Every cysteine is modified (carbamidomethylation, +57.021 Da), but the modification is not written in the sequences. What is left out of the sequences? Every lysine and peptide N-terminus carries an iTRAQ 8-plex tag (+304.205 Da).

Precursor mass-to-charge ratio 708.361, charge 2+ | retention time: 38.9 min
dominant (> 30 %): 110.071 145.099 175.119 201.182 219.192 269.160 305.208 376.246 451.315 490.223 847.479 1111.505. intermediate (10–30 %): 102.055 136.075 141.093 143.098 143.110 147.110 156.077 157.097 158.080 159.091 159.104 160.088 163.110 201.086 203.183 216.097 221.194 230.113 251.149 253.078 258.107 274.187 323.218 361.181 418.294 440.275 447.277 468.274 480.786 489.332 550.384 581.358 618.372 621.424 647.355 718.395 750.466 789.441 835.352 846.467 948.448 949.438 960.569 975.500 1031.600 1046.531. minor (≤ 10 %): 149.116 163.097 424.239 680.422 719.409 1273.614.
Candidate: YLVMDEADR, probability 99%
Modifications: only the fixed ones; Chemical formula: C54[13C]7H98N15[15N]O20S; Intensity explained: 17%; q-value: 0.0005; Measured neutral mass: 1414.707 Da; Order taken from the database: M4-D5, A7-D8
Labelled peaks: 175.119 y1, 361.181 y3, 490.223 y4, 835.352 y7, 948.448 y8, 468.274 b1, 581.358 b2, 680.422 b3, 440.275 a1, 102.055 Imm-E, 136.075 Imm-Y
Another precursor seems to contribute: AIETQLAESQEAVK (3+, m/z 709.07): 451.315 y1, 489.332 b2, 550.384 y2, 618.372 b3, 621.424 y3, 750.466 y4, 847.479 b5, 1031.600 b7

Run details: Origin (species): Penaeus vannamei. Conditions of this sample: material: hepatopancreas; treatment: white spot syndrome virus infection; time: 12 h post infection. The protease used was trypsin. Data acquired on Q Exactive HF.